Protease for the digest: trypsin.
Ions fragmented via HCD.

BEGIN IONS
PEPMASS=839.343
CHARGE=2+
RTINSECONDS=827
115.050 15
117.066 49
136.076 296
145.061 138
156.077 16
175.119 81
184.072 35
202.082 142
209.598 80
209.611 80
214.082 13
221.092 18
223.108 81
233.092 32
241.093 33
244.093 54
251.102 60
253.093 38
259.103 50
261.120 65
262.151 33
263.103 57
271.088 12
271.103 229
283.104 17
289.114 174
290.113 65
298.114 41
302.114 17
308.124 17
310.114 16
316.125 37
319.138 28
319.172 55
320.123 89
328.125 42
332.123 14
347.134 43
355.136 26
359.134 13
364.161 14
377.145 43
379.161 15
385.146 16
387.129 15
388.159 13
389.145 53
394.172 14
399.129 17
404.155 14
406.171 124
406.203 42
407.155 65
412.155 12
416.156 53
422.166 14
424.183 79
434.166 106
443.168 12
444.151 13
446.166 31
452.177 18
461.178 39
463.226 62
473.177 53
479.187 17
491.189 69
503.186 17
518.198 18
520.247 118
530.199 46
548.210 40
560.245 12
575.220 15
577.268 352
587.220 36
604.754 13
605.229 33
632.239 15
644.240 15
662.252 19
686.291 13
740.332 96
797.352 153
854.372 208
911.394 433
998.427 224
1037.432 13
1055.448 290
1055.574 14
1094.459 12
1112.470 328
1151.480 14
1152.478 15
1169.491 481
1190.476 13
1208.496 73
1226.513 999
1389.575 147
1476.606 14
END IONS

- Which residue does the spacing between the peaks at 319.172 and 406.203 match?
  The gap is 87.031, which matches serine (S), residue mass 87.032.

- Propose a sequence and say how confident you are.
  #1 SGGSYGGGGSGGGYGGGSGSR | 99%

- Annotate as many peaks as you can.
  {"115.050": "GG internal", "117.066": "a2", "136.076": "immonium Y", "145.061": "b2", "175.119": "y1", "184.072": "b3-H2O", "202.082": "b3", "221.092": "YG internal", "223.108": "SY-CO internal", "233.092": "SY-H2O internal", "251.102": "SY internal", "259.103": "GGGS internal", "261.120": "a4", "262.151": "y2", "271.103": "b4-H2O", "289.114": "b4", "290.113": "GSY-H2O internal", "308.124": "GSY internal", "319.172": "y3", "406.203": "y4", "424.183": "a5", "434.166": "b5-H2O", "452.177": "b5", "463.226": "y5", "491.189": "b6-H2O", "520.247": "y6", "548.210": "b7-H2O", "560.245": "y7-NH3", "577.268": "y7", "604.754": "y16-H2O++", "605.229": "b8-H2O", "662.252": "b9-H2O", "686.291": "y17-H2O++", "740.332": "y8", "797.352": "y9", "854.372": "y10", "911.394": "y11", "998.427": "y12", "1037.432": "y13-H2O", "1055.448": "y13", "1094.459": "y14-H2O", "1112.470": "y14", "1151.480": "y15-H2O", "1152.478": "y15-H2O isotope", "1169.491": "y15", "1208.496": "y16-H2O", "1226.513": "y16", "1389.575": "y17", "1476.606": "y18"}

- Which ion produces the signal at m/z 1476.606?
  mz=1476.606; ion=y18; description=the last 18 residues (SYGGGGSGGGYGGGSGSR), charge 1+